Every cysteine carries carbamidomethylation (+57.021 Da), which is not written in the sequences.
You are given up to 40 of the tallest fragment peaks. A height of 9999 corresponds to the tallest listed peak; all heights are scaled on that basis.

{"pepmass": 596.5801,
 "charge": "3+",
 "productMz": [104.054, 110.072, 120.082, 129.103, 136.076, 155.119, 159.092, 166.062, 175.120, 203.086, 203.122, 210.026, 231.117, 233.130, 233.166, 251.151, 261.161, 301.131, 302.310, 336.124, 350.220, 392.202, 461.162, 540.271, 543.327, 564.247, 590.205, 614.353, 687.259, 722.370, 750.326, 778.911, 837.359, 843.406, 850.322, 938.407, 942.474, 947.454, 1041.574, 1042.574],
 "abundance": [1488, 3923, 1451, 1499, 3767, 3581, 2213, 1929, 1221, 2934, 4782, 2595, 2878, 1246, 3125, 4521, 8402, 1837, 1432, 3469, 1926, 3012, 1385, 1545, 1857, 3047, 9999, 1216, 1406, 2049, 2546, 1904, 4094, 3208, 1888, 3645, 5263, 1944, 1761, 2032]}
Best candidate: HYCEPYTSWCQEK
Confidence in the match: very high
Calculated monoisotopic mass: 1786.7079 Da
Error: +5.9 ppm
Explained intensity: 36%
Cleavages seen: 8 of 12
Taxon: Bos taurus
Order not shown by the fragments: H1-Y2, C10-K13
What each peak is: 564.247: y4, 750.326: y5 +W, 837.359: y6 +S, 938.407: y7 +T, 301.131: b2 +HY, 461.162: b3 +C, 590.205: b4 +E, 687.259: b5 +P, 850.322: b6 +Y, 129.103: y1-H2O, 110.072: imm. H, 136.076: imm. Y, 159.092: imm. W

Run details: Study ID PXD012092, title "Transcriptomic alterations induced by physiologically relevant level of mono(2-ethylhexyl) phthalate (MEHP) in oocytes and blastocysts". Source organism: Bos taurus. Sample details: material: in vitro matured oocytes (pool of 200). Digestion was done with trypsin. The instrument in this experiment was Q Exactive.